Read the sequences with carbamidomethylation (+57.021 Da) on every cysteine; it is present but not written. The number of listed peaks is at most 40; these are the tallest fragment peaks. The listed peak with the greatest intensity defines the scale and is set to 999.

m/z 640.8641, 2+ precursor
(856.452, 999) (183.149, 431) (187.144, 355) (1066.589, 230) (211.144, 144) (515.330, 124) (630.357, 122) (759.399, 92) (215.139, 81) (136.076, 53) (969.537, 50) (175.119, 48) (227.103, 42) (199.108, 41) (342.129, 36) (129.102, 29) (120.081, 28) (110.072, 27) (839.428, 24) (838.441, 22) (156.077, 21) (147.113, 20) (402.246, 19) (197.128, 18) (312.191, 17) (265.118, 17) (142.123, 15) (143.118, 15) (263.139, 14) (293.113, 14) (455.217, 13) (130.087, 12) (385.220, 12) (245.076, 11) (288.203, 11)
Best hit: TIPLPEDINLR, high, 99%
PTMs: none | Calculated mass: 1279.7136 Da | Matched intensity: 92% | Backbone bonds with an ion: 9 of 10 | Order taken from the database: T1-I2
Peaks accounted for: y1 = 175.119; int IP-CO = 183.149; a2 = 187.144; b2-H2O = 197.128; int PE-CO = 199.108; int IP = 211.144; b2 = 215.139; int PE = 227.103; int ED = 245.076; y2 = 288.203; b3 = 312.191; int PED = 342.129; y3-NH3 = 385.220; y3 = 402.246; int LPED = 455.217; y4 = 515.330; y5 = 630.357; y6 = 759.399; y7-H2O = 838.441; y7-NH3 = 839.428; y7 = 856.452; y8 = 969.537; y9 = 1066.589

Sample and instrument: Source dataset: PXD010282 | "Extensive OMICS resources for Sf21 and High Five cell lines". Species in the dataset: Spodoptera frugiperda and Trichoplusia ni. Sample conditions: strain: Sf21; material: cells; extract: tryptic peptides, high pH reversed-phase prefractionated; method: MaxQuant Andromeda peak list, HCD FTMS. Protease for the digest: trypsin. Multiply charged fragments may be listed at their singly charged m/z, since the data were charge-deconvoluted.